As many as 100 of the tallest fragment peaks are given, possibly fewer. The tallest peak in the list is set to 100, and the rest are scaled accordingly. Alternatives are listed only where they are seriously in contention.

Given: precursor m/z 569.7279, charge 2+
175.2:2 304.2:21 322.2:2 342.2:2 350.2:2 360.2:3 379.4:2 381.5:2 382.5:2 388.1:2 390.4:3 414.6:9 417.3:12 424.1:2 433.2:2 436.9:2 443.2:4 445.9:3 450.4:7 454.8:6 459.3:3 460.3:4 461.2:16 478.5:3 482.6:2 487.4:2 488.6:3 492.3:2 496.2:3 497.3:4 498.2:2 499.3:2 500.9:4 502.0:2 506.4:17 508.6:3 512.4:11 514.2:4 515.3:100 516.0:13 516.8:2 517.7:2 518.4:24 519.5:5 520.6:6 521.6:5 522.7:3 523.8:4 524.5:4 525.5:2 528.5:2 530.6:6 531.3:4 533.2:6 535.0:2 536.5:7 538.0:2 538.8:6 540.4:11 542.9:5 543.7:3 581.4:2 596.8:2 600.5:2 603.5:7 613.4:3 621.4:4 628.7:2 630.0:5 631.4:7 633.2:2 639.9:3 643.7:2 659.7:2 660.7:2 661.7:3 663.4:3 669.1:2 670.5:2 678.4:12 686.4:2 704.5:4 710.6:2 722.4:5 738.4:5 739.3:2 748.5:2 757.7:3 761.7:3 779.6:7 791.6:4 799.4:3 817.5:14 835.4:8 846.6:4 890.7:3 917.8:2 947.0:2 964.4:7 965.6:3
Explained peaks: 175.2 y1, 304.2 y2, 360.2 b3, 417.3 y3, 443.2 b4-H2O, 461.2 b4, 518.4 y4, 519.5 y4 isotope, 678.4 y5, 835.4 b7, 964.4 b8
Ranked matches:
1. C[Pyro-carbamidomethyl]SETC[Carbamidomethyl]TIER (90%)
Modifications: cyclised carbamidomethylation on C1 and carbamidomethylation on C5
Calculated mass: 1137.4431 Da
Matched intensity: 21%
Backbone bonds with an ion: 6 of 8
Source protein: Mucin-5AC (A0A8V1A049)
Taxon: Gallus gallus

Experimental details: Organism of origin: Gallus gallus. Recorded for this sample: strain: Lohmann Tradition laying hens; material: egg vitelline membrane; time: 28 days storage; treatment: storage at 20 °C. The protein sample was treated with trypsin for digestion. Tandem mass spectra were obtained on LTQ Orbitrap Velos. Fragment m/z values are accurate only to about 0.5.